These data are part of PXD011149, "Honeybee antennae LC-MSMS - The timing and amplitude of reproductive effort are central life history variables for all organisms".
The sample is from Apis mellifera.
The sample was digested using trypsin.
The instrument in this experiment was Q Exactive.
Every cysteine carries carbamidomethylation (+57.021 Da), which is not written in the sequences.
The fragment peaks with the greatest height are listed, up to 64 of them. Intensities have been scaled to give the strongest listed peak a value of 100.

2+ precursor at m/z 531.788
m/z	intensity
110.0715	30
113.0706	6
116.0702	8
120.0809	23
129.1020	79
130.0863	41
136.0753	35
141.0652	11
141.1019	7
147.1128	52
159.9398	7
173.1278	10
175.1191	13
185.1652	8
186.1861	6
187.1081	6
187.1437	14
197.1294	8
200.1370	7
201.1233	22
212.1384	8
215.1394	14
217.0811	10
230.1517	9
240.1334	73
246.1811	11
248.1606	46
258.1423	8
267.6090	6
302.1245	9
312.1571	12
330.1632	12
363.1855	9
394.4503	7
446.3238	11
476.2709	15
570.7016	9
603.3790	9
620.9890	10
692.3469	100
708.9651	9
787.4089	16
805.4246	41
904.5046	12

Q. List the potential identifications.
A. GTVLSELDTK
Match probability: 0.99
Other contenders: none found

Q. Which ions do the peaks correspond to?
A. [(692.3469, "y6"), (129.1020, "y1-H2O"), (240.1334, "b3-H2O"), (147.1128, "y1"), (248.1606, "y2"), (805.4246, "y7"), (130.0863, "y1-NH3"), (201.1233, "int. TV"), (787.4089, "y7-H2O"), (476.2709, "y4"), (904.5046, "y8"), (330.1632, "int. LSE"), (312.1571, "int. LSE-H2O"), (141.0652, "b2-H2O"), (217.0811, "int. SE"), (173.1278, "int. TV-CO"), (363.1855, "y3"), (230.1517, "a3"), (258.1423, "b3")]

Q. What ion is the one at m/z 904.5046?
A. Ion: y8. m/z: 904.5046. Corresponds to the last 8 residues (VLSELDTK), charge 1+.

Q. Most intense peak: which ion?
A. You are looking at y6 at m/z 692.3469, which corresponds to the last 6 residues (SELDTK), charge 1+.